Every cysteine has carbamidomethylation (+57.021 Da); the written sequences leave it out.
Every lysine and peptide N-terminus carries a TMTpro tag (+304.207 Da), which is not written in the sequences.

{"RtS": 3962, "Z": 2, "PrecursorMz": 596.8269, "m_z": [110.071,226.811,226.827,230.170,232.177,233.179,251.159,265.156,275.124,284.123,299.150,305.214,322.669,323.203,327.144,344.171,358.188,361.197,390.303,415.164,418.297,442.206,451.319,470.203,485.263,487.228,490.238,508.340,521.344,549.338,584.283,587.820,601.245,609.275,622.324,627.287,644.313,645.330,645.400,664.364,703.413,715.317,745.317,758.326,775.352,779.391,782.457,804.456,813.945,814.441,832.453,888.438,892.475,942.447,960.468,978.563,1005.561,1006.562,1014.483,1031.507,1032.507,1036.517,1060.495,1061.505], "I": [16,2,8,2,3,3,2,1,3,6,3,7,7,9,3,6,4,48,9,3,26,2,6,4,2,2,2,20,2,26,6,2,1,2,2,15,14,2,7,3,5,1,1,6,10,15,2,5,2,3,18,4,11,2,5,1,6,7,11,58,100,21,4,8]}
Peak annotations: y2 +WR (361.197), y3 +E (490.238), y5 +PG (644.313), y6 +M (775.352), b1 +I (418.297), b2 +M (549.338), b4 +PG (703.413), b5 +E (832.453), y2-17 (344.171), y5-17 (627.287), y6-17 (758.326), b5-18 (814.441), a1 (390.303), a2 (521.344), a5 (804.456), precursor-18(2+) (587.820), int PGE (284.123), int MPGE (415.164), int PGEW (470.203), whole tag (305.214)
Leading candidate: IMPGEWR, 0.90
Mods: only the fixed ones; Share of listed intensity explained: 36%; Bonds covered: 4 of 6; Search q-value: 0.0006; Precursor neutral mass: 1191.639 Da; Order not fixed by the main ion series: P3-G4, W6-R7
Likely co-fragmented peptide: IMDDLIHHGK (3+), giving y1 (451.319), y2 (508.340), y3 (645.400), b3 (664.364), b4 (779.391), y4 (782.457), b5 (892.475), b6 (1005.561)

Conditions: The protease used was trypsin. These spectra were measured on Orbitrap Fusion Lumos.